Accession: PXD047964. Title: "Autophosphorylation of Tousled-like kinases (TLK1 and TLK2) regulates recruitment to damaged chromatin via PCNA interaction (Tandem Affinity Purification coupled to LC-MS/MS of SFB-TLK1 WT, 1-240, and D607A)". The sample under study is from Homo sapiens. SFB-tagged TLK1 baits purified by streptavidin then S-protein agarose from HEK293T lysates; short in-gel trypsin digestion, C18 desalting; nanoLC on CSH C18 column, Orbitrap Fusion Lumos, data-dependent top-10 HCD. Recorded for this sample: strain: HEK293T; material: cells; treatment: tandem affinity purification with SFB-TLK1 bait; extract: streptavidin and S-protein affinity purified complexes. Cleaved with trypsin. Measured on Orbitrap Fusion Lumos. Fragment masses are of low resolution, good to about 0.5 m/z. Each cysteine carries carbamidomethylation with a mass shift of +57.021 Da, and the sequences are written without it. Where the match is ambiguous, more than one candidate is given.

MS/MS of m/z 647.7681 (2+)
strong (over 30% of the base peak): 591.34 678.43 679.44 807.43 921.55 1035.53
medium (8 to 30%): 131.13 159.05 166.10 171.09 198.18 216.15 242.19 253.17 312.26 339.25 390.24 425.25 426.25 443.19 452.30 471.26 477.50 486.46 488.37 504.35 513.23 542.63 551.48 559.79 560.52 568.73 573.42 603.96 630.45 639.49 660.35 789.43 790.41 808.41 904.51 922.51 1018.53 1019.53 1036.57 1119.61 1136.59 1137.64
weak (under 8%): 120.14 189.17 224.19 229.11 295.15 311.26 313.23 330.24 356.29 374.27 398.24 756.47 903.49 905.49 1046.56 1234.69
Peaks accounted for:
| m/z | ion |
|---|---|
| 120.14 | Imm-F |
| 131.13 | a(2)+ |
| 159.05 | b(2)+ |
| 166.10 | y(1)+ |
| 242.19 | b(3)-H2O+ |
| 253.17 | y(2)+ |
| 356.29 | b(4)-H2O+ |
| 374.27 | b(4)+ |
| 390.24 | y(3)+ |
| 471.26 | b(5)-NH3+ |
| 488.37 | b(5)+ |
| 504.35 | y(4)+ |
| 573.42 | y(5)-H2O+ |
| 591.34 | y(5)+ |
| 660.35 | y(6)-H2O+ |
| 678.43 | y(6)+ |
| 679.44 | y(6)+ M+1 |
| 789.43 | y(7)-H2O+ |
| 807.43 | y(7)+ |
| 808.41 | y(7)+ M+1 |
| 903.49 | y(8)-H2O+ |
| 905.49 | b(9)+ |
| 921.55 | y(8)+ |
| 922.51 | y(8)+ M+1 |
| 1018.53 | y(9)-NH3+ |
| 1019.53 | y(9)-NH3+ M+1 |
| 1035.53 | y(9)+ |
| 1036.57 | y(9)+ M+1 |
| 1136.59 | y(10)+ |
| 1137.64 | y(10)+ M+1 |
Proposed peptides:
1. ASTNNESSNHSF | 99%
Mods: none; Calculated mass: 1293.5222 Da; Precursor error: -0.4 ppm; Bonds covered: 10 of 11; Termini: one end was not made by the enzyme